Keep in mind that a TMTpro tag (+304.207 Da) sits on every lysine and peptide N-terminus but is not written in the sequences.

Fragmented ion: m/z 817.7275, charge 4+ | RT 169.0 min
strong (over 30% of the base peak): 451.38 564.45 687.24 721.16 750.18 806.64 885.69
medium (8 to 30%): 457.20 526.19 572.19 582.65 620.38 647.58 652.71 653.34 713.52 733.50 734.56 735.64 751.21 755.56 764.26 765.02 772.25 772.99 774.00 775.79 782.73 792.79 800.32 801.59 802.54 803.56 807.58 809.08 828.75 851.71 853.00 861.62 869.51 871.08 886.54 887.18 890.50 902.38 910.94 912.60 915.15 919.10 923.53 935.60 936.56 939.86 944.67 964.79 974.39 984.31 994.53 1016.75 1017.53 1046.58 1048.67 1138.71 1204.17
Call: NFFPIAGLEFSELPVTSPLGIAVIK, 0.90
Mods: only the fixed ones; Molecular formula: C144[13C]14H249N29[15N]4O40; Mass error: -0.2 ppm; Matched intensity: 32%; Cleavages seen: 9 of 24; Protein: DmX-like protein 2 (DMXL2, Q8TDJ6); Taxon: Homo sapiens; Observed mass: 3266.881 Da; Stretches of unproven order: N1-F3, P4-I5, G7-F10, P14-V23
Annotation:
y_1: 451.38
y_2: 564.45
b_3: 713.52
b_10^2+: 721.16
y_12^2+: 750.18
y_13^2+: 806.64
y_14^2+: 871.08
b_13^2+: 885.69
b_5: 923.53
b_6: 994.53

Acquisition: Organism of origin: Homo sapiens. Sample details: strain: HEK293T; material: cultured cells; extract: AHA-labelled newly synthesized proteins, streptavidin enrichment. The protease used was trypsin. The mass spectrometer used was Orbitrap Fusion Lumos, with CID as the fragmentation method. Fragment masses are of low resolution, good to about 0.5 m/z.